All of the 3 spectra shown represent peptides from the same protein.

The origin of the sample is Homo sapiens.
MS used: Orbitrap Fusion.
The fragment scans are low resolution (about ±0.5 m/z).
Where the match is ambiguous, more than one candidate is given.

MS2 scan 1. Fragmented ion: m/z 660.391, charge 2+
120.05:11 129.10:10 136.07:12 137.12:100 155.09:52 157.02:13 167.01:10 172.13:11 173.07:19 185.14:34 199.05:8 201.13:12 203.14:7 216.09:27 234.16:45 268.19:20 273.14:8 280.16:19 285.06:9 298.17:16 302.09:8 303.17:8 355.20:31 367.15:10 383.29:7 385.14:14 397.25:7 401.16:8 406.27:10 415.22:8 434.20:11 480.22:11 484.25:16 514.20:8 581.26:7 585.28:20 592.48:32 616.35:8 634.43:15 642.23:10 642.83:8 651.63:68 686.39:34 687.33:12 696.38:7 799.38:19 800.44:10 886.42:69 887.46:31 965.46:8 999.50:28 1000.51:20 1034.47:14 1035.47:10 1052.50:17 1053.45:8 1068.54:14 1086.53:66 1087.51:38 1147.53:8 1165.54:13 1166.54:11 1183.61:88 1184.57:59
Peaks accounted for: 155.09 (y1); 268.19 (y2); 355.20 (y3); 484.25 (y4); 585.28 (y5); 686.39 (y6); 799.38 (y7); 886.42 (y8); 999.50 (y9); 1086.53 (y10); 1183.61 (y11); 592.48 (y11²⁺); 234.16 (b2); 434.20 (b4); 634.43 (b6); 965.46 (b9); 1052.50 (b10); 1165.54 (b11); 137.12 (y1-H2O); 1068.54 (y10-H2O); 216.09 (b2-H2O); 303.17 (b3-H2O); 616.35 (b6-H2O); 1034.47 (b10-H2O); 1147.53 (b11-H2O); 406.27 (a4); 651.63 (parent-H2O²⁺); 687.33 (y6 13C); 800.44 (y7 13C); 887.46 (y8 13C); 1000.51 (y9 13C); 1053.45 (b10 13C); 1087.51 (y10 13C); 1184.57 (y11 13C)
Ranked matches:
1. K[Label:13C(6)15N(2)]PSISITTESLK[Label:13C(6)15N(2)] 99%

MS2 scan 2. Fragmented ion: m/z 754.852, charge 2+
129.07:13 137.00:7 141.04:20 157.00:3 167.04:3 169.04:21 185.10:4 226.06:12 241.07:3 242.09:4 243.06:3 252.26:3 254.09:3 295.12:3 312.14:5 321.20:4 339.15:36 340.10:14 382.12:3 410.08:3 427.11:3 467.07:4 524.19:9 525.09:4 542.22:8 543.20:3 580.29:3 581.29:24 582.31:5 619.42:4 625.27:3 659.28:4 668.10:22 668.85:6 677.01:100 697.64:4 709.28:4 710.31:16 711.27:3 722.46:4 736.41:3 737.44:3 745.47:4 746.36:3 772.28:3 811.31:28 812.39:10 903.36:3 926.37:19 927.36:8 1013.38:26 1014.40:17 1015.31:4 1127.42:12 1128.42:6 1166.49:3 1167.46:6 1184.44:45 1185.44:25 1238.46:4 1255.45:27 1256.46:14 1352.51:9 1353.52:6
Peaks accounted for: 185.10 (y1); 242.09 (y2); 339.15 (y3); 467.07 (y4); 524.19 (y5); 581.29 (y6); 710.31 (y7); 811.31 (y8); 926.37 (y9); 1013.38 (y10); 1127.42 (y11); 1184.44 (y12); 1255.45 (y13); 1352.51 (y14); 677.01 (y14²⁺); 157.00 (b2); 254.09 (b3); 382.12 (b5); 167.04 (y1-H2O); 321.20 (y3-H2O); 1166.49 (y12-H2O); 1167.46 (y12-NH3); 1238.46 (y13-NH3); 129.07 (a2); 226.06 (a3); 525.09 (y5 13C); 582.31 (y6 13C); 711.27 (y7 13C); 812.39 (y8 13C); 927.36 (y9 13C); 1014.40 (y10 13C); 1128.42 (y11 13C); 1185.44 (y12 13C); 1256.46 (y13 13C); 1353.52 (y14 13C)
Ranked matches:
1. GVPAGNSDTEGGQPGR[Label:13C(6)15N(4)] 99%

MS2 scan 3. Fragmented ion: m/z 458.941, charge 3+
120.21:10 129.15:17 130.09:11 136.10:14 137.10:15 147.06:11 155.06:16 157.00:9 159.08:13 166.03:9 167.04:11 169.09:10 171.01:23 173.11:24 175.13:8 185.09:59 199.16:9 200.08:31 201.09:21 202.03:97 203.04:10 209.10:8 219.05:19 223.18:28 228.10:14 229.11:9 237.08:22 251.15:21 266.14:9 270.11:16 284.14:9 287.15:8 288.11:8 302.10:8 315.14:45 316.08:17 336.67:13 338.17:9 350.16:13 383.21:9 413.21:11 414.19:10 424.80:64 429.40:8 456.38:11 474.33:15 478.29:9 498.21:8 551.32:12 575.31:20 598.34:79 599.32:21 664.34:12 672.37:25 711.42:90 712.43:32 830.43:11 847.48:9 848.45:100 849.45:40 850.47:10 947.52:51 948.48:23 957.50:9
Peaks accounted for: 185.09 (y1); 284.14 (y2); 199.16 (y3²⁺); 598.34 (y5); 711.42 (y6); 848.45 (y7); 424.80 (y7²⁺); 947.52 (y8); 474.33 (y8²⁺); 315.14 (b3); 664.34 (b6); 266.14 (y2-H2O); 173.11 (a2); 287.15 (a3); 599.32 (y5 13C); 712.43 (y6 13C); 849.45 (y7 13C); 948.48 (y8 13C)
Ranked matches:
1. ISNIVHISNLVR[Label:13C(6)15N(4)] 99%

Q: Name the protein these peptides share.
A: Apoptotic chromatin condensation inducer in the nucleus (ACIN1, Q9UKV3).

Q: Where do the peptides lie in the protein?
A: GVPAGNSDTEGGQPGR (832-847), KPSISITTESLK (861-872), ISNIVHISNLVR (1010-1021).

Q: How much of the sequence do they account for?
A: 40 of its 1341 residues (3%).